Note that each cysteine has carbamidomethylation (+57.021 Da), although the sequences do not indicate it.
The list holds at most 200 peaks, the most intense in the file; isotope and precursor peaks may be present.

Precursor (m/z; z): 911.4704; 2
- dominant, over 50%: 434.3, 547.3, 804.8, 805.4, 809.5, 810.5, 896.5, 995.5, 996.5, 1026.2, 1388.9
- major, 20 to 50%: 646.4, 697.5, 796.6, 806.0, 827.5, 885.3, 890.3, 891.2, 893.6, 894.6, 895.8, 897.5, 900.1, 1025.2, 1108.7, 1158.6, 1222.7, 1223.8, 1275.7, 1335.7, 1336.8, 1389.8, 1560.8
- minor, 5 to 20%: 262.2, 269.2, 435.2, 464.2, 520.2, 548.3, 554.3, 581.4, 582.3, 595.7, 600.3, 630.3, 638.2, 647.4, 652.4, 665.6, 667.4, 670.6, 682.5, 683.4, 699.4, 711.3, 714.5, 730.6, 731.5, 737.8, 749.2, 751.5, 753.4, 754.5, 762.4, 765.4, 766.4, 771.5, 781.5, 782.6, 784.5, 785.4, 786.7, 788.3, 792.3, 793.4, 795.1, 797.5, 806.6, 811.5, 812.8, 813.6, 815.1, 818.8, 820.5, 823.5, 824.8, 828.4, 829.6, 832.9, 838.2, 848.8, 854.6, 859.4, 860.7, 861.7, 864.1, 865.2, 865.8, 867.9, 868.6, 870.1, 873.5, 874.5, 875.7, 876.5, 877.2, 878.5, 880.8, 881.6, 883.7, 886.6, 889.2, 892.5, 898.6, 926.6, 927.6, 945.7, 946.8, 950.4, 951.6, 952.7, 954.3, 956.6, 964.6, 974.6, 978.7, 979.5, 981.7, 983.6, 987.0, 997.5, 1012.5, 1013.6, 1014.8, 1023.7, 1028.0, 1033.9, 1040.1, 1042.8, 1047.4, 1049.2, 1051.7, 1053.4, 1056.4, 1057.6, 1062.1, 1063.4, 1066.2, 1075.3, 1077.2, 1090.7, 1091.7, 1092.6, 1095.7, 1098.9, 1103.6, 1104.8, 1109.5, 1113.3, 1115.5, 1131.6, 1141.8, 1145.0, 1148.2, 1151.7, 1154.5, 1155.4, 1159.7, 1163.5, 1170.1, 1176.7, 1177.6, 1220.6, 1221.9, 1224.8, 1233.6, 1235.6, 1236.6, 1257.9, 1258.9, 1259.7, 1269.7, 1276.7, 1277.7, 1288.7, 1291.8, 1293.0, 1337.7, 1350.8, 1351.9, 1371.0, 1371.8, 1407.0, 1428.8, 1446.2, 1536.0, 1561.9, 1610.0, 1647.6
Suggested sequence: NATEALNLVSYVLGDSR
Match confidence: very strong
Other candidates: none close
Chemical formula: C78H128N22O28
Precursor error: -0.3 ppm
Matched intensity: 36%
Backbone bonds with an ion: 13 of 16
Protein: Probable cysteine desulfurase (csd, P9WQ69)
Protein positions: 98-114
Species: Mycobacterium tuberculosis
Ion assignments: {"262.2": "y2", "434.3": "y4", "547.3": "y5", "646.4": "y6", "809.5": "y7", "896.5": "y8", "995.5": "y9", "1108.7": "y10", "1222.7": "y11", "1335.7": "y12", "1407.0": "y13", "1536.0": "y14", "854.6": "y16²⁺", "600.3": "b6", "714.5": "b7", "827.5": "b8", "926.6": "b9", "1013.6": "b10", "1176.7": "b11", "1275.7": "b12", "1388.9": "b13", "1560.8": "b15", "878.5": "y8-H2O", "1090.7": "y10-H2O", "269.2": "b3-H2O", "697.5": "b7-NH3", "1158.6": "b11-H2O", "1428.8": "b14-NH3", "435.2": "y4 M+1", "548.3": "y5 M+1", "647.4": "y6 M+1", "828.4": "b8 M+1", "897.5": "y8 M+1", "996.5": "y9 M+1", "1014.8": "b10 M+1", "1091.7": "y10-H2O M+1", "1109.5": "y10 M+1", "1276.7": "b12 M+1", "1389.8": "b13 M+1", "1561.9": "b15 M+1"}

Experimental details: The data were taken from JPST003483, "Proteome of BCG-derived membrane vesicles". Origin (species): Mycobacterium tuberculosis variant bovis BCG. Experimental condition: strain: BCG; material: membrane vesicles; extract: SDS-PAGE in-gel tryptic digest. The proteins were cleaved with trypsin. Acquisition was done on LTQ Orbitrap Velos Pro. Fragment masses are of low resolution, good to about 0.5 m/z.